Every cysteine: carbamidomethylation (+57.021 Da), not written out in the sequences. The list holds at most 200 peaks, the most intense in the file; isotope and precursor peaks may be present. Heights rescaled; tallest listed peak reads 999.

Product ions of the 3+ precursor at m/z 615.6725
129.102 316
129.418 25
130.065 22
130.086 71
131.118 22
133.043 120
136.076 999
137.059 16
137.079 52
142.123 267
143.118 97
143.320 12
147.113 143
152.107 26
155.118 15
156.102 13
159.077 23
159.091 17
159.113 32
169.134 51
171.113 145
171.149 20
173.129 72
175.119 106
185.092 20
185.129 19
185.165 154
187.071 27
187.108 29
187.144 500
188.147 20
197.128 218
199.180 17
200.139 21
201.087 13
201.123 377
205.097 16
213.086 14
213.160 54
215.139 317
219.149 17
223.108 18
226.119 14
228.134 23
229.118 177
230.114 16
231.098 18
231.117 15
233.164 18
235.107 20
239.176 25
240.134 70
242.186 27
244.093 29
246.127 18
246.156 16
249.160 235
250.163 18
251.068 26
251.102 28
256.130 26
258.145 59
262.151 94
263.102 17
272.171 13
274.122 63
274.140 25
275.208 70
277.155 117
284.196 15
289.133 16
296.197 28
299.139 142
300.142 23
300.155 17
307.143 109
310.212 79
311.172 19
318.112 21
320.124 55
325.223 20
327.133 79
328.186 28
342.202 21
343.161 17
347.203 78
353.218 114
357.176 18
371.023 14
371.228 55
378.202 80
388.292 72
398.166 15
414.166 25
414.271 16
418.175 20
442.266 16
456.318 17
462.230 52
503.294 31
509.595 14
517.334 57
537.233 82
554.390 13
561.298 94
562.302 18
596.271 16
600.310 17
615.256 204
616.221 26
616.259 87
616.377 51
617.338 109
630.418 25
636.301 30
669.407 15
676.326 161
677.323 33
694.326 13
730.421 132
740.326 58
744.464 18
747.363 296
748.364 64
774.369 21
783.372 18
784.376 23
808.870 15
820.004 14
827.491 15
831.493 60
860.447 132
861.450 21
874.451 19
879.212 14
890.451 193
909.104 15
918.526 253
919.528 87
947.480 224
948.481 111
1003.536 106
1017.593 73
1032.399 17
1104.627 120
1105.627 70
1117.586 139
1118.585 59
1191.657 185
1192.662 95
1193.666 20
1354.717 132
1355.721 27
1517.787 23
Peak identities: 129.102 is y1-H2O | 130.086 is y1-NH3 | 136.076 is immonium Y | 137.079 is immonium Y M+1 | 147.113 is y1 | 187.144 is a2 | 188.147 is a2 M+1 | 197.128 is b2-H2O | 215.139 is b2 | 256.130 is internal SSV-H2O | 274.140 is internal SSV | 275.208 is y2 | 310.212 is b3-H2O | 353.218 is internal ELK-H2O | 357.176 is internal NLE | 371.228 is internal ELK | 378.202 is internal TLY | 388.292 is y3 | 414.166 is internal YYS | 517.334 is y4 | 630.418 is y5 | 744.464 is y6 | 831.493 is y7 | 918.526 is y8 | 919.528 is y8 M+1 | 1017.593 is y9 | 1104.627 is y10 | 1105.627 is y10 M+1 | 1191.657 is y11 | 1192.662 is y11 M+1 | 1193.666 is y11 M+2 | 1354.717 is y12 | 1355.721 is y12 M+1 | 1517.787 is y13
Rank 1: ITLYYSSVSSNLELKK - 99%
Monoisotopic mass: 1843.9931 Da | Precursor error: +1.4 ppm | Intensity explained: 40% | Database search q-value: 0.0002 | Neutral mass: 1843.996 Da | Order not shown by the fragments: I1-T2

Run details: Digestion of the proteins employed trypsin. The experiment used Q Exactive as its mass spectrometer.